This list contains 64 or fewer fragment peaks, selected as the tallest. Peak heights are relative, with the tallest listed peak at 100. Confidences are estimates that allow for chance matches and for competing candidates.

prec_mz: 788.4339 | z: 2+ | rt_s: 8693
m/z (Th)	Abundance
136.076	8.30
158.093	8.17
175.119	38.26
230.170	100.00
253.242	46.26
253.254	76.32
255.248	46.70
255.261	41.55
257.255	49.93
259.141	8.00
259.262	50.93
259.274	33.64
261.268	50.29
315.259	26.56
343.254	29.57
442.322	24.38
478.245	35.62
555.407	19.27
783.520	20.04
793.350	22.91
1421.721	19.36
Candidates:
#1 [TMT6plex]-IVILDEADAMTR - 99%
Elemental formula: C65[13C]4H119N16[15N]O22S; Calculated mass: 1574.8541 Da; Matched intensity: 44%; Bond coverage: 6 of 11; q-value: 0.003; Species: Mytilus galloprovincialis
Peak annotations:
175.119  y1
478.245  y4
793.350  y7
343.254  b1
442.322  b2
555.407  b3
783.520  b5
158.093  y1-NH3
259.141  y2-NH3
315.259  a1
230.170  tag ion

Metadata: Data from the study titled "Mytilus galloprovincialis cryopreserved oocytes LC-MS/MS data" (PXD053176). The sample is from Mytilus galloprovincialis. Sample conditions: material: oocytes; multiplexed conditions: seawater control, DMSO 1.5 M, ethylene glycol 1.5 M, each cryoprotectant with flash freezing or monitored slow freezing; fraction: 3. Digestion was done with trypsin. Measurements were performed with LTQ Orbitrap Elite as the instrument.